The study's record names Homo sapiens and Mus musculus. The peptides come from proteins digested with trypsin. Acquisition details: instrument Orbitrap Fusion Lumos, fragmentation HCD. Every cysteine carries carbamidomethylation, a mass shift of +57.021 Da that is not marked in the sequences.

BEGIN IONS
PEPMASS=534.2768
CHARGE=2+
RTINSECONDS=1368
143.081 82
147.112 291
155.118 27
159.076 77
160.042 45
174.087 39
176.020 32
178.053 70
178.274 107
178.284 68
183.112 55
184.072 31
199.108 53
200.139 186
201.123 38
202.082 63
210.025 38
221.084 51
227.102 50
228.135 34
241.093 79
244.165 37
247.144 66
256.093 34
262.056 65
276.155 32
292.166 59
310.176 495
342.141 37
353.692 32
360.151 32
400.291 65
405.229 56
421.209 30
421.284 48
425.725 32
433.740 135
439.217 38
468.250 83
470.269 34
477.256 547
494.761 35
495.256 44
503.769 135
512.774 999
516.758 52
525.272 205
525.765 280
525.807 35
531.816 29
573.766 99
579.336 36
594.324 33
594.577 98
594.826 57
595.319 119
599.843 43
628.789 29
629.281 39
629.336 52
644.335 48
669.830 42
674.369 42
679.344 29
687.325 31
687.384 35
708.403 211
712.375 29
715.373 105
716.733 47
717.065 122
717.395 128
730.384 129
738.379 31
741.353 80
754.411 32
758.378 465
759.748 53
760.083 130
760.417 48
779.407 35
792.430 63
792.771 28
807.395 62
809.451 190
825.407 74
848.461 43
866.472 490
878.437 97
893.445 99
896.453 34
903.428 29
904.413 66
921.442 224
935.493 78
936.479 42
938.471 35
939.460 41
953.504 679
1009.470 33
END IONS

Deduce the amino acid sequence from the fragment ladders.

Precursor m/z 534.2768, charge 2+, neutral mass 1066.539 Da.

The y ladder begins at 19.018 (water plus a proton) and is read from the C-terminus:
y1 147.112: +128.094 = K
y2 310.176: +163.064 = Y
y3 439.217: +129.041 = E
y4 595.319: +156.102 = R
y5 708.403: +113.084 = L/I
y6 809.451: +101.048 = T
y7 866.472: +57.021 = G
y8 953.504: +87.032 = S
From: last y ion; to: whole peptide (MH+); difference: 114.04 = a gap consistent with N, or G + G

The b series goes from the N-terminus, and its starting value is a proton (1.007):
b2 202.082: +201.075 = possibly N + S (order not shown)
b4 360.151: +158.069 = possibly A + S, or G + T (order not shown)
b6 629.336: +269.185 = possibly L/I + R (order not shown)
b7 758.378: +129.042 = E
b8 921.442: +163.064 = Y
Beyond the last b ion, up to the whole peptide (MH+, less water): 128.09 = K

These singly charged ions give only part of the sequence: [gap 114.04]SGTLREYK. I and L are not distinguished.

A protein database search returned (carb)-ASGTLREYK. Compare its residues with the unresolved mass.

(carb)-A weighs 114.043, for the gap of 114.04.
The peptide's calculated mass is 1066.541 Da.

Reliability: probable, 85%
Ion assignments: 147.11 y_1, 159.08 internal-GT, 174.09 a_2, 184.07 b_2-H2O, 202.08 b_2, 241.09 b_3-H2O, 292.17 y_2-H2O, 310.18 y_2, 342.14 b_4-H2O, 360.15 b_4, 405.23 y_6 2+, 421.21 y_3-H2O, 433.74 y_7 2+, 439.22 y_3, 468.25 y_8-H2O 2+, 477.26 y_8 2+, 525.27 p-H2O 2+, 525.77 p-NH3 2+, 595.32 y_4, 629.34 b_6, 708.40 y_5, 730.38 a_7, 741.35 b_7-NH3, 758.38 b_7, 792.43 y_6-NH3, 809.45 y_6, 848.46 y_7-H2O, 866.47 y_7, 893.45 a_8, 903.43 b_8-H2O, 904.41 b_8-NH3, 921.44 b_8, 935.49 y_8-H2O, 936.48 y_8-NH3, 953.50 y_8